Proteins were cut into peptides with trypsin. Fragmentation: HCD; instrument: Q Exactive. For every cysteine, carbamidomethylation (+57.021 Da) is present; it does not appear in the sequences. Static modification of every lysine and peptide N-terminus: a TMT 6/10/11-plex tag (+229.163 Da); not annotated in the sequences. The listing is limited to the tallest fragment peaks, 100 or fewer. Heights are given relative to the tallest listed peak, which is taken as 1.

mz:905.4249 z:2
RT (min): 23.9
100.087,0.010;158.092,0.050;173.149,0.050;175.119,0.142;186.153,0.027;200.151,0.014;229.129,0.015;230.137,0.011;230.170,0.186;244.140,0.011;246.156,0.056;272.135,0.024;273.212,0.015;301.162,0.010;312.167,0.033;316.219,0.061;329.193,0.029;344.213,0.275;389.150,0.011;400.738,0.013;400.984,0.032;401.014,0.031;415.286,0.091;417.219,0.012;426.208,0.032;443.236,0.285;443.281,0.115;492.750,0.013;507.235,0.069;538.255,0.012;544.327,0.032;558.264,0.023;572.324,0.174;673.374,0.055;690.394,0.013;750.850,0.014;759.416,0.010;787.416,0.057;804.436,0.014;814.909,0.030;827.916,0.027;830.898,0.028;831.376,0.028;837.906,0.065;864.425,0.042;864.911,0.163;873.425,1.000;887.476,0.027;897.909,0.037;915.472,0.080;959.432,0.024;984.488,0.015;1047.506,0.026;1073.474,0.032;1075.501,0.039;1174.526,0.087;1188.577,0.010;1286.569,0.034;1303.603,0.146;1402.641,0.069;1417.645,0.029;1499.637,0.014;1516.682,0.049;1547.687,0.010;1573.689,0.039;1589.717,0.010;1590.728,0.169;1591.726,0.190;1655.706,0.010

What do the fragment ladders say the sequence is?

The precursor is at m/z 905.4249, its charge is 2+, and its neutral mass is 1808.835 Da.

y ions, from the C-terminus, starting at water plus a proton (19.018):
y1 175.119: +156.101 = R
y2 246.156: +71.037 = A
y4 507.235: +261.079 = possibly C(+57.02) + T, or M(+15.99) + N
Step from the final y ion to the whole peptide (MH+): 1302.61 = a stretch that the mass alone does not identify

b ladder, starting at 1.007 for a proton, read from the N-terminus:
b1 344.213: +343.206 = N with the terminal +229.16
b2 443.281: +99.068 = V
b3 572.324: +129.043 = E
b4 673.374: +101.050 = T
b5 787.416: +114.042 = N
b6 915.472: +128.056 = Q
b7 1075.501: +160.029 = C(+57.02)
b8 1188.577: +113.076 = L/I
b9 1303.603: +115.026 = D
b10 1417.645: +114.042 = N
The gap from the last b ion to the whole peptide (MH+, less water) is 374.19, which corresponds to a stretch that the mass alone does not identify

Between the cleavages of b 1417.645 and y 246.156, by the precursor mass: 147.05 = M(+15.99)

The peptide assignment is NVETNQCLDNM[Oxidation]AR, for which the calculated mass is 1808.835 Da. Note that the steps do not separate L from I.

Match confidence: 0.99
Explained peaks: y1 = 175.119, y2 = 246.156, y4 = 507.235, b1 = 344.213, b2 = 443.281, b3 = 572.324, b4 = 673.374, b5 = 787.416, b6 = 915.472, b7 = 1075.501, b8 = 1188.577, b9 = 1303.603, b10 = 1417.645, y1-NH3 = 158.092, y2-NH3 = 229.129, y3-CH4SO = 329.193, y4-CH4SO = 443.236, y5-CH4SO = 558.264, y7-CH4SO = 831.376, y8-CH4SO = 959.432, y9-CH4SO = 1073.474, y10-CH4SO = 1174.526, y12-CH4SO = 1402.641, a1 = 316.219, a2 = 415.286, a3 = 544.327, a5 = 759.416, a6 = 887.476, a7 = 1047.506, p-CH4SO²⁺ = 873.425, int(CLD) = 389.150, cleaved tag = 230.170